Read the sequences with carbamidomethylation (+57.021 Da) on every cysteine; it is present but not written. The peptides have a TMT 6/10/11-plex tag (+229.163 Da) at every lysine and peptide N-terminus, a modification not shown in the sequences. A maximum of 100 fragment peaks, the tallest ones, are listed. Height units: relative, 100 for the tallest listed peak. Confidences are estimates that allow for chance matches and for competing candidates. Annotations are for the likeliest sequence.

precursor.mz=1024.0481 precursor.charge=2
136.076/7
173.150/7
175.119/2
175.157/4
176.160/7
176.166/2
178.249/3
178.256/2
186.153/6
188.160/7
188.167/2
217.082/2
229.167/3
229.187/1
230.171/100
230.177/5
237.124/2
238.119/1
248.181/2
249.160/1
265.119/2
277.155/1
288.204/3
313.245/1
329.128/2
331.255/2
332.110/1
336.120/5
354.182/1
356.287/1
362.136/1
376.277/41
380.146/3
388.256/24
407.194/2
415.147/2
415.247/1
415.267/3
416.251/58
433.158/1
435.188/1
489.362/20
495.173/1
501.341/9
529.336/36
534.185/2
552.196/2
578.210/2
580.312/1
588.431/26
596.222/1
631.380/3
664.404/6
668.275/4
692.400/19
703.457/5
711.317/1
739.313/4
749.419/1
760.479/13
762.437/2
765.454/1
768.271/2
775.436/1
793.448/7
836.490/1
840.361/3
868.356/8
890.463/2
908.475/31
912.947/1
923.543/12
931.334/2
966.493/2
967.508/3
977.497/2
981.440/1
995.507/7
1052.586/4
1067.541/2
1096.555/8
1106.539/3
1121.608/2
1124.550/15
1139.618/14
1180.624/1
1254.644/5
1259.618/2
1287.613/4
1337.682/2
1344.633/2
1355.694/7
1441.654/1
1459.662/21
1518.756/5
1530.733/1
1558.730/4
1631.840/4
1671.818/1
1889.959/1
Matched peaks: imm. Y 136.08; internal TD 217.08; cleaved tag 230.17; internal YT-CO 237.12; internal LY-CO 249.16; internal YT 265.12; internal LY 277.16; internal DSE 332.11; internal YGD 336.12; internal YTD-H2O 362.14; y1 376.28; internal YTD 380.15; a1 388.26; b1 416.25; internal TDSE 433.16; internal YGDV 435.19; y2 489.36; internal DSEY 495.17; a2 501.34; b2 529.34; y3 588.43; a3 664.40; b3 692.40; y4 703.46; y5 760.48; a4 765.45; b4-H2O 775.44; b4 793.45; b5-H2O 890.46; b5 908.48; y6 923.54; a6 967.51; b6-H2O 977.50; b6 995.51; y7 1052.59; a7 1096.56; b7-H2O 1106.54; y8-H2O 1121.61; b7 1124.55; y8 1139.62; y9 1254.64; a8 1259.62; b8 1287.61; y10-H2O 1337.68; b9 1344.63; y10 1355.69; b10-H2O 1441.65; b10 1459.66; y11 1518.76; a11 1530.73; b11 1558.73; y12 1631.84; b12 1671.82
Leading candidate: WLYTDSEYGDVIK (99%)
Mods: only the fixed ones
Chemical formula: C90[13C]8H145N17[15N]2O28
Calculated monoisotopic mass: 2046.0716 Da
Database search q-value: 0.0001
Protein: ATP-dependent endonuclease of the OLD family-like protein (Dhaf_4449, B8FVQ2)
Position in protein: 89-101
Observed mass: 2046.082 Da
Order not fixed by the main ion series: none

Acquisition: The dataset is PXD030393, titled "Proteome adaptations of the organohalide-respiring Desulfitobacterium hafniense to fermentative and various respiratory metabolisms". The biological source of the sample is Desulfitobacterium hafniense DCB-2. Experimental condition: strain: DCB-2; material: cells; extract: OFF-Gel peptide fraction; fraction: 01. Enzyme: trypsin. Note that the data were acquired on Orbitrap Fusion Lumos with HCD fragmentation.